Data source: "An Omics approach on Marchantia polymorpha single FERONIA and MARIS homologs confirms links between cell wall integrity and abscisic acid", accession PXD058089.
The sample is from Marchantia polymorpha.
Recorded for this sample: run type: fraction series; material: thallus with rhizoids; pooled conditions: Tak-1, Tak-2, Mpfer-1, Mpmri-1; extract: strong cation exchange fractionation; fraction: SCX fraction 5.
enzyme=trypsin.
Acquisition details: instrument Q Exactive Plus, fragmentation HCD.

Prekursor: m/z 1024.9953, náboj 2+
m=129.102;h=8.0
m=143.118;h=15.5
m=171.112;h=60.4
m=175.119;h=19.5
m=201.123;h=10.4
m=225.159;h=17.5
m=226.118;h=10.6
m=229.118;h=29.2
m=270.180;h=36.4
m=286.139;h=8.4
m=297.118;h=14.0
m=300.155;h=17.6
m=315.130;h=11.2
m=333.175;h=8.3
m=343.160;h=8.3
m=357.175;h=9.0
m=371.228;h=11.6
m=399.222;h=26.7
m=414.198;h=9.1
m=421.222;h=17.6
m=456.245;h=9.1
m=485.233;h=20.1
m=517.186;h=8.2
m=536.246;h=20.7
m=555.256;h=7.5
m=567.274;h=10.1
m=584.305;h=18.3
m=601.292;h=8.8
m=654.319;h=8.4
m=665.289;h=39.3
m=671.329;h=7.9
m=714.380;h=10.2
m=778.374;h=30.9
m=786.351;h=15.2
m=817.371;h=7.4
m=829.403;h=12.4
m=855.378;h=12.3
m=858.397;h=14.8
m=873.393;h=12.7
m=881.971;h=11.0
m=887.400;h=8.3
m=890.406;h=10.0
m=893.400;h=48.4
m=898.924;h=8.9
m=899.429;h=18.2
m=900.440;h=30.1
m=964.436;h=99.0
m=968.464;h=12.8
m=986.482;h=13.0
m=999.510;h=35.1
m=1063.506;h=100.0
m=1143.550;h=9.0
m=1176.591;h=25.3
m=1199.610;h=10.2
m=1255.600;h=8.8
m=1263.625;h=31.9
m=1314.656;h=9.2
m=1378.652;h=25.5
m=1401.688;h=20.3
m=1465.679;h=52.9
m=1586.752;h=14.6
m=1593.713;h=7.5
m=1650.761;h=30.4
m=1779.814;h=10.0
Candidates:
1. VAVEGQSDSIVADIEDM(ox)VR (almost certain)
Mods: oxidation on M17
Chemical formula: C84H141N23O34S
Intensity explained: 84%
Cleavages seen: 16 of 18
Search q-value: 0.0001
Measured neutral mass: 2047.976 Da
Residues whose order the peaks leave open: V1-A2, M17-V18
Peak labels:
  143.118 a2
  171.112 b2
  175.119 y1
  201.123 int. SI
  229.118 int. VE
  270.180 b3
  286.139 int. VEG
  297.118 int. EGQ-18
  300.155 int. AVE
  315.130 int. EGQ
  357.175 int. AVEG
  371.228 a4
  399.222 b4
  414.198 int. VEGQ
  421.222 y3
  456.245 b5
  536.246 y4
  567.274 b6-17
  584.305 b6
  601.292 y5-64
  665.289 y5
  671.329 b7
  714.380 y6-64
  778.374 y6
  817.371 y15-17^2
  829.403 y7-64
  855.378 b9-18
  873.393 b9
  890.406 y16^2
  893.400 y7
  900.440 y8-64
  964.436 y8
  968.464 b10-18
  986.482 b10
  999.510 y9-64
  1063.506 y9
  1176.591 y10
  1263.625 y11
  1314.656 y12-64
  1378.652 y12
  1401.688 y13-64
  1465.679 y13
  1586.752 y15-64
  1650.761 y15
  1779.814 y16